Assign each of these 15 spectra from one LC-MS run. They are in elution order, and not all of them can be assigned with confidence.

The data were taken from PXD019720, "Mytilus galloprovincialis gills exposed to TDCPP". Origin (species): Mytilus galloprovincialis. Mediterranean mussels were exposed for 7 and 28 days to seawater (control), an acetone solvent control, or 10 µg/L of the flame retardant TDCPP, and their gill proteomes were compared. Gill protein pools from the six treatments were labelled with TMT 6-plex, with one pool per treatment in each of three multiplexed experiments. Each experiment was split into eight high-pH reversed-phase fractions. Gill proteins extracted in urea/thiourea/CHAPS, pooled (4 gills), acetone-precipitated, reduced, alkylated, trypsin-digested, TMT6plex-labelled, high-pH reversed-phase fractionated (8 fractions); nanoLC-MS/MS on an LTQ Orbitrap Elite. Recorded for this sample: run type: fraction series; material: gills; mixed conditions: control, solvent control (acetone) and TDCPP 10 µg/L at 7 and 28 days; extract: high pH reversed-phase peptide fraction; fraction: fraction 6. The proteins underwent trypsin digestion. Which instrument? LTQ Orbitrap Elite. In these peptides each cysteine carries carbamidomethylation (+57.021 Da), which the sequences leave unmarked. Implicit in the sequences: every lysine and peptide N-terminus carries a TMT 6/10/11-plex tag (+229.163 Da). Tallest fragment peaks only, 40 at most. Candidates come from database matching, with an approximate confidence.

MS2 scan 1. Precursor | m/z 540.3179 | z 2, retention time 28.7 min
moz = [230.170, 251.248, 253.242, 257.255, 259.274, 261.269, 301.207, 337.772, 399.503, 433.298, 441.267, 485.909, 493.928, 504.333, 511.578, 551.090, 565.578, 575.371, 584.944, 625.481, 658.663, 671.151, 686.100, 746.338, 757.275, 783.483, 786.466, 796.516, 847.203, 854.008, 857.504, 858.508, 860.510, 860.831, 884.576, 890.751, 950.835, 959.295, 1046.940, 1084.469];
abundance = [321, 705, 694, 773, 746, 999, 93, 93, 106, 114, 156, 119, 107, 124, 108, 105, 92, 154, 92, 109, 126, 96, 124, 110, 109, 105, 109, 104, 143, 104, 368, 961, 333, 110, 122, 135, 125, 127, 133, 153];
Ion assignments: 433.298: y2, 504.333: y3, 575.371: y4, 230.170: cleaved tag
Best match: MGSAAGK, probability 0.50

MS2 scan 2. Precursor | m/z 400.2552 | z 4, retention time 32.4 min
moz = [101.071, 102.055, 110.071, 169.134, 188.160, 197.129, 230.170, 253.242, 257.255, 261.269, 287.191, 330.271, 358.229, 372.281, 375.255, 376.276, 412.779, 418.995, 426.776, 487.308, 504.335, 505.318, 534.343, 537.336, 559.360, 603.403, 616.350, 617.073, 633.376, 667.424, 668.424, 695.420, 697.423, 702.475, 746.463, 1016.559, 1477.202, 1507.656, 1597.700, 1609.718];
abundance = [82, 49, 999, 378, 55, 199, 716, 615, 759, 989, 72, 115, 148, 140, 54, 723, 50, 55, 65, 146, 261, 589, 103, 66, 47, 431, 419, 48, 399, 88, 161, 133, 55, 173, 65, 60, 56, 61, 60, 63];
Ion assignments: 376.276: y1, 505.318: y2, 633.376: y3, 746.463: y4, 358.229: b1, 426.776: b3(2+), 487.308: y2-H2O, 616.350: y3-NH3, 101.071: imm(Q), 102.055: imm(E), 110.071: imm(H), 230.170: cleaved tag
Best match: QKHLQEK, probability 0.95
Molecular formula: C63[13C]12H127N16[15N]3O18
Theoretical neutral mass: 1596.9920 Da
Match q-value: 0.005
From protein: Stromal membrane-associated protein (MGAL_10B069928, A0A8B6GB04)
Protein positions: 10-16

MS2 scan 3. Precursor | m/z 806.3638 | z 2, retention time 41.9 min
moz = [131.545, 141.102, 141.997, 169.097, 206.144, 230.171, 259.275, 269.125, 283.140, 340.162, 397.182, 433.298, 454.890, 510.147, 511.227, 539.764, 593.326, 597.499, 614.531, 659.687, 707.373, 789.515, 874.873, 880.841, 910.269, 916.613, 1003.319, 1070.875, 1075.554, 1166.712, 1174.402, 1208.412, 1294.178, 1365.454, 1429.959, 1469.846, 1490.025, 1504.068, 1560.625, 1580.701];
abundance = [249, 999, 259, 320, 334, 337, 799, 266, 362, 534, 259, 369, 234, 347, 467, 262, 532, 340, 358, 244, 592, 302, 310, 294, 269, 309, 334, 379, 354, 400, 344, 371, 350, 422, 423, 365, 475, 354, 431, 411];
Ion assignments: nothing assigned
Best match: no reliable match

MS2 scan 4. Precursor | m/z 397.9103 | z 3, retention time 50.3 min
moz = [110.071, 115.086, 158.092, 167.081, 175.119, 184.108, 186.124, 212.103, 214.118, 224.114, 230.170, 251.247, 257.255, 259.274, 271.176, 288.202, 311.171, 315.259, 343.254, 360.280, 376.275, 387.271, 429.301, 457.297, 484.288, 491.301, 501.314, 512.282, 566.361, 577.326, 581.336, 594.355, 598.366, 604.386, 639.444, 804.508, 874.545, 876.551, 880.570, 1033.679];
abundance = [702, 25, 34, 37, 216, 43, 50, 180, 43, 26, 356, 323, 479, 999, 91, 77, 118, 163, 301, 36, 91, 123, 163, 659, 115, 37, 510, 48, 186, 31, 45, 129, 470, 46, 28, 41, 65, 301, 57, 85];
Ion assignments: 175.119: y1, 288.202: y2, 387.271: y3, 501.314: y4, 598.366: y5, 343.254: b1, 457.297: b2, 594.355: b3, 158.092: y1-NH3, 271.176: y2-NH3, 484.288: y4-NH3, 581.336: y5-NH3, 577.326: b3-NH3, 315.259: a1, 429.301: a2, 566.361: a3, 184.108: internal PN-CO, 186.124: internal NV-CO, 212.103: internal PN, 214.118: internal NV, 311.171: internal PNV, 110.071: imm(H), 230.170: cleaved tag
Best match: LNHPNVIR, probability 0.98
Molecular formula: C50[13C]4H91N16[15N]O13
Theoretical neutral mass: 1190.7087 Da
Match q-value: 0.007
From protein: Calcium/calmodulin-dependent protein kinase type IV (MGAL_10B034650, A0A8B6F0Y2)
Protein positions: 73-80

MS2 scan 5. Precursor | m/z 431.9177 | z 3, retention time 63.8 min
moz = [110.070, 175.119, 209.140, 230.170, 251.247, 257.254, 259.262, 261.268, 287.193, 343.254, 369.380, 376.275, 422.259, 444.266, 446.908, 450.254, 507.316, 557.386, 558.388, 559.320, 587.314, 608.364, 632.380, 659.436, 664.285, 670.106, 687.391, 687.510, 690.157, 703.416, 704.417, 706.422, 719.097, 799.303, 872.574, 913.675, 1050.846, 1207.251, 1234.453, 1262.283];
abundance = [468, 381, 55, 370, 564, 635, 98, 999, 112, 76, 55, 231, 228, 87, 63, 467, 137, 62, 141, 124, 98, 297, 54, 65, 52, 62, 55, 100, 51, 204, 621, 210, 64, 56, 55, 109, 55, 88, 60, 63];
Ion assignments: 376.275: y1, 507.316: y2, 608.364: y3, 287.193: b1, 450.254: b2, 587.314: b3, 422.259: a2, 559.320: a3, 110.070: imm(H), 230.170: cleaved tag
Best match: GYHVTMK, probability 0.85
Molecular formula: C53[13C]8H98N12[15N]2O14S
Theoretical neutral mass: 1292.7317 Da
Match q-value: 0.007
From protein: Trifunctional enzyme subunit alpha, mitochondrial (MGAL_10B033388, A0A8B6CMG1)
Protein positions: 385-391

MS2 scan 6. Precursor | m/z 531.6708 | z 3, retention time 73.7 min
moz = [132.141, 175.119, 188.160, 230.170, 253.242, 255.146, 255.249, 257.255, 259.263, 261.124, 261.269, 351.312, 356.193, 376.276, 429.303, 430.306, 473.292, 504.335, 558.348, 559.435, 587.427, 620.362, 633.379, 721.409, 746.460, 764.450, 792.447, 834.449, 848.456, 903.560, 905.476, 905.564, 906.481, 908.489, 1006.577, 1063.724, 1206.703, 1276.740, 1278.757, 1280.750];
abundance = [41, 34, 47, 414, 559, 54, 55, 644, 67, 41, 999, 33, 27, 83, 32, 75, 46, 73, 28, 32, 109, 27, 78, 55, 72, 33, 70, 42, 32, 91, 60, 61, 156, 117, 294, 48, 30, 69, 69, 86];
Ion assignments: 376.276: y1, 504.335: y2, 633.379: y3, 746.460: y4, 1006.577: y6, 587.427: b1, 559.435: a1, 230.170: cleaved tag
Best match: KPYIEQK, probability 0.90
Molecular formula: C66[13C]12H128N13[15N]3O18
Theoretical neutral mass: 1591.9906 Da
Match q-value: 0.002
From protein: Ubiquitin carboxyl-terminal hydrolase (MGAL_10B046550, A0A8B6DHW2)
Protein positions: 221-227

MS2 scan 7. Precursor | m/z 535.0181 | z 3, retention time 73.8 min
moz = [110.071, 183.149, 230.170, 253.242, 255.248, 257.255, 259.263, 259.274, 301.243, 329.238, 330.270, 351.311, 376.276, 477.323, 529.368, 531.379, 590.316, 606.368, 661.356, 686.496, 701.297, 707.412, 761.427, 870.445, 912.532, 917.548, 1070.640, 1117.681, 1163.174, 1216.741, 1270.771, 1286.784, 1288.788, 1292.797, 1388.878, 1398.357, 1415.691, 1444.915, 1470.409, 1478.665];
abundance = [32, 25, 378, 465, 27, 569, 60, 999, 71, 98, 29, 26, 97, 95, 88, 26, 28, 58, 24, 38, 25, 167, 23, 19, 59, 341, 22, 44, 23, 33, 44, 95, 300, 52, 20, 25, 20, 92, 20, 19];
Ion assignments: 376.276: y1, 477.323: y2, 606.368: y3, 707.412: y4, 917.548: y6, 329.238: b1, 686.496: b2, 301.243: a1, 230.170: cleaved tag
Best match: VKPITETK, probability 0.95
Molecular formula: C65[13C]12H134N13[15N]3O19
Theoretical neutral mass: 1602.0325 Da
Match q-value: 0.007
From protein: Galectin (MGAL_10B059578, A0A8B6BXH8)
Protein positions: 101-108

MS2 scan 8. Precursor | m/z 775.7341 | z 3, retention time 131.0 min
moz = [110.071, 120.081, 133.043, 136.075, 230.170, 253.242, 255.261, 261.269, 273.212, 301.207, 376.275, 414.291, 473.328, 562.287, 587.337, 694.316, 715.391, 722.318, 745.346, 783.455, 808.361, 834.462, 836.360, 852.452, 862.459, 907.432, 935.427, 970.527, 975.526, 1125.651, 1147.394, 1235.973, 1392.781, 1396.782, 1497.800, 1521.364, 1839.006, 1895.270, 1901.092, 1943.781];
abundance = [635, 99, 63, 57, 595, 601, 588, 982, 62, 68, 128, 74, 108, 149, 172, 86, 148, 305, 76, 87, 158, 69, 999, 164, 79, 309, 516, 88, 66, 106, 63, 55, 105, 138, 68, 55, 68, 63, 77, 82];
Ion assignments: 1125.651: y7, 301.207: b1, 562.287: b3, 722.318: b4, 836.360: b5, 935.427: b6, 273.212: a1, 694.316: a4, 808.361: a5, 907.432: a6, 587.337: internal NKD, 715.391: internal QNKD, 110.071: imm(H), 120.081: imm(F), 133.043: imm(C(cam)), 230.170: cleaved tag
Best match: ACTCNVHQNKDFIFI, probability 0.90
Molecular formula: C97[13C]8H163N25[15N]2O28S2
Theoretical neutral mass: 2324.1811 Da
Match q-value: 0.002
From protein: SMB domain-containing protein (MGAL_10B082314, A0A8B6DYC8)
Protein positions: 288-302

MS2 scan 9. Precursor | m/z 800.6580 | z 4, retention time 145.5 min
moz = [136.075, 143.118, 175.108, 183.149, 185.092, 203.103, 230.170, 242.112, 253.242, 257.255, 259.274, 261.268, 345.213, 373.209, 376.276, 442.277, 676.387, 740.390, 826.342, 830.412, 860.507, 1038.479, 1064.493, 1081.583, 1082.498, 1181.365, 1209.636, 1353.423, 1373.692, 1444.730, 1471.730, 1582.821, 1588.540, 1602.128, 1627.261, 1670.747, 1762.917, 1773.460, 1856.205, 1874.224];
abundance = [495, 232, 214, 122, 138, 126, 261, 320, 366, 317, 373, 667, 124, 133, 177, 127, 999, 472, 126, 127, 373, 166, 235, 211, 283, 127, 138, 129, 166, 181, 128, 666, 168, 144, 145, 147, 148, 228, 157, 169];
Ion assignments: nothing assigned
Best match: none found

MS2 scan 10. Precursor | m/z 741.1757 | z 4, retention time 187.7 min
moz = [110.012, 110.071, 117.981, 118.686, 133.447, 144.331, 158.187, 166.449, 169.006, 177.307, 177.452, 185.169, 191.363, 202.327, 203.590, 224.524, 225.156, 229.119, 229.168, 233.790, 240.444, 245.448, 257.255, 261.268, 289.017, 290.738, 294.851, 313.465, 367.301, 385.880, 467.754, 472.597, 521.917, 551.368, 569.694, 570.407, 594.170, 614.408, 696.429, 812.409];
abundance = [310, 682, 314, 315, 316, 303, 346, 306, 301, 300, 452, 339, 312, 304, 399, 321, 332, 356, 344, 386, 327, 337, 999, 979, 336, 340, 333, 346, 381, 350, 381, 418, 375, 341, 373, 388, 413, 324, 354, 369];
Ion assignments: nothing assigned
Best match: unknown

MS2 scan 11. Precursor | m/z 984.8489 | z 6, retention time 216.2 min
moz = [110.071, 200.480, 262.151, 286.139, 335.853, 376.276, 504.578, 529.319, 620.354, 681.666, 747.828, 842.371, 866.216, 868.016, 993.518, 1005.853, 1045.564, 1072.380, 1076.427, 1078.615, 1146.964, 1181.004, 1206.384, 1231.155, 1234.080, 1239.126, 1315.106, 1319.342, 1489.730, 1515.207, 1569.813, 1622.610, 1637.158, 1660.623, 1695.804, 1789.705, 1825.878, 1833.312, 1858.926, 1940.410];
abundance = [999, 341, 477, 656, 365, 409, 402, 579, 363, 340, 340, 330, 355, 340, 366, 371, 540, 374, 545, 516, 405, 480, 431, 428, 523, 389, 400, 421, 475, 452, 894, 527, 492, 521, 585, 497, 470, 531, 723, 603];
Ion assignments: nothing assigned
Best match: no confident match

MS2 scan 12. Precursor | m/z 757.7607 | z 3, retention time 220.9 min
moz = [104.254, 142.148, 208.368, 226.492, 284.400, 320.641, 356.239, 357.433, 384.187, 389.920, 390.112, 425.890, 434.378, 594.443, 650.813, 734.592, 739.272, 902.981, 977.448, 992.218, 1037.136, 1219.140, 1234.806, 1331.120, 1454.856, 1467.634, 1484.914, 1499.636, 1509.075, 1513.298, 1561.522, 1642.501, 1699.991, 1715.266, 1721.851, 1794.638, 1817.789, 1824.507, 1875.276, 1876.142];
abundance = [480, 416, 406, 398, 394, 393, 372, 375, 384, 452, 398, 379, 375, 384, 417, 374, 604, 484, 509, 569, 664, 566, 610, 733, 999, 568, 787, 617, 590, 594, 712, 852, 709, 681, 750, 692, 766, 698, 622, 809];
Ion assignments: nothing assigned
Best match: no confident match

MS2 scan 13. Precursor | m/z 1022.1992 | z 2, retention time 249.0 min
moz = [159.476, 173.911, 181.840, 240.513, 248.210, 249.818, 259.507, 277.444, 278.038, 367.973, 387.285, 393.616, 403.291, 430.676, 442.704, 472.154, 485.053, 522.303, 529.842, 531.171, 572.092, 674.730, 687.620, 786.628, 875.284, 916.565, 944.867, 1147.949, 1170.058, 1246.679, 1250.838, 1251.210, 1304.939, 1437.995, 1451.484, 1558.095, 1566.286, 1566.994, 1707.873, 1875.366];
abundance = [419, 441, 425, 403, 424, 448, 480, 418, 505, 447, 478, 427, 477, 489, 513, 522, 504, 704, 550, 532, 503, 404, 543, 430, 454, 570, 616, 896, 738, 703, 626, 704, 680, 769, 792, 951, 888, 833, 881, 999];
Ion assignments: nothing assigned
Best match: no reliable match

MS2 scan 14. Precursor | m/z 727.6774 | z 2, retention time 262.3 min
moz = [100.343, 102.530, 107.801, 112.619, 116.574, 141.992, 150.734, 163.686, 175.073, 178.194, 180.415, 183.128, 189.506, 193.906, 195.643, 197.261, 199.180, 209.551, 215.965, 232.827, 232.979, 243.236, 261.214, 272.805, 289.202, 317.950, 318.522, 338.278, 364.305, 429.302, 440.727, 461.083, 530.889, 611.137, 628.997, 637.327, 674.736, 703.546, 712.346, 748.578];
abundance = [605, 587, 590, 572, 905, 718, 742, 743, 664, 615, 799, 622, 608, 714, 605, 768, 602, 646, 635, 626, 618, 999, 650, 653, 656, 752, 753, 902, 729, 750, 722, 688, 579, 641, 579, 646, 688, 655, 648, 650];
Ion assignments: nothing assigned
Best match: none found

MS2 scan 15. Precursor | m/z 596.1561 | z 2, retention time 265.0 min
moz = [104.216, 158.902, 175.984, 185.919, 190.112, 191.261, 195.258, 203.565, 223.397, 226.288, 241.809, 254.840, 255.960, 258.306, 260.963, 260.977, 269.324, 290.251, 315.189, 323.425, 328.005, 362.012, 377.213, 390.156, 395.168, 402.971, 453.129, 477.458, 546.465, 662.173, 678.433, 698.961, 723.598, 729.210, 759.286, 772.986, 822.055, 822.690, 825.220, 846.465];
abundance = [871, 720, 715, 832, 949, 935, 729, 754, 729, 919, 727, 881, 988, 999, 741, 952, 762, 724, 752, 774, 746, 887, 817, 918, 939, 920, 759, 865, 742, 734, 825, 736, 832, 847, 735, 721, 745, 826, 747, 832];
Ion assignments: nothing assigned
Best match: no confident match